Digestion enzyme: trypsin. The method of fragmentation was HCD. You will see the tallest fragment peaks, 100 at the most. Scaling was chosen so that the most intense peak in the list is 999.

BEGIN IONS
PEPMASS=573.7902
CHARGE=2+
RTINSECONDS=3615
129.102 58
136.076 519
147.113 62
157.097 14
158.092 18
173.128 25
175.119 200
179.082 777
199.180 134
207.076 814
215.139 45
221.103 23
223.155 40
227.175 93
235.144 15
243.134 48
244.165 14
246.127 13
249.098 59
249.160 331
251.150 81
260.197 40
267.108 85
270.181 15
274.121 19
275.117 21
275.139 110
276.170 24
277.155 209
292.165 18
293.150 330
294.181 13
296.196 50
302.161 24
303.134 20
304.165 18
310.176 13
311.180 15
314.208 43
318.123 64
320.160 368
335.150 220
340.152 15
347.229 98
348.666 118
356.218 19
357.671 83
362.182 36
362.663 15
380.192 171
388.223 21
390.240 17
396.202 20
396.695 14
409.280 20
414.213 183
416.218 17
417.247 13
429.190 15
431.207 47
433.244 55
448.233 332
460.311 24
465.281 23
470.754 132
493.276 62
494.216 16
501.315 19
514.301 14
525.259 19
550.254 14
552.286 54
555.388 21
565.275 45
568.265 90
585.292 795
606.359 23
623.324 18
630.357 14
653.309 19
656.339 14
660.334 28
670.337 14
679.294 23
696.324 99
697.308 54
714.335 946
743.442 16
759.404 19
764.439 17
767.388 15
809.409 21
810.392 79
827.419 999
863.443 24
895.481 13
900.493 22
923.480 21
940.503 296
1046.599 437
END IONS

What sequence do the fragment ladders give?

Since the precursor at m/z 573.7902 has charge 2+, its neutral mass is 1145.566 Da.

y series from the C-terminal end, starting value H2O + H+ (19.018):
y1 175.119: +156.101 = R
y2 335.150: +160.031 = C(+57.02)
y3 448.233: +113.083 = L/I
y4 585.292: +137.059 = H
y5 714.335: +129.043 = E
y6 827.419: +113.084 = L/I
y7 940.503: +113.084 = L/I
Remainder from the last y ion to MH+: 206.07 = Y with the terminal +43.01

b-ion ladder, read starting at the N-terminus, from a single proton (1.007):
b1 207.076: +206.069 = Y with the terminal +43.01
b2 320.160: +113.084 = L/I
b3 433.244: +113.084 = L/I

We match the spectrum to (carb)-YLLEHLC(cam)R, calculated mass 1145.565 Da. Caveat: nothing in these steps tells L from I.

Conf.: near certain
Annotation: 175.12 (y1); 335.15 (y2); 448.23 (y3); 585.29 (y4); 293.15 (y4 2+); 714.34 (y5); 357.67 (y5 2+); 827.42 (y6); 414.21 (y6 2+); 940.50 (y7); 470.75 (y7 2+); 207.08 (b1); 320.16 (b2); 433.24 (b3); 158.09 (y1-NH3); 318.12 (y2-NH3); 431.21 (y3-NH3); 568.27 (y4-NH3); 696.32 (y5-H2O); 697.31 (y5-NH3); 348.67 (y5-H2O 2+); 809.41 (y6-H2O); 810.39 (y6-NH3); 923.48 (y7-NH3); 179.08 (a1); 292.17 (a2); 565.28 (prec-NH3 2+); 199.18 (internal-LL-CO); 215.14 (internal-LE-CO); 223.16 (internal-HL-CO); 227.18 (internal-LL); 243.13 (internal-LE); 246.13 (internal-LC(cam)-CO); 249.10 (internal-EH-H2O); 251.15 (internal-HL); 267.11 (internal-EH); 274.12 (internal-LC(cam)); 356.22 (internal-LLE); 362.18 (internal-LEH-H2O); 380.19 (internal-LEH); 493.28 (internal-LLEH); 136.08 (imm(Y))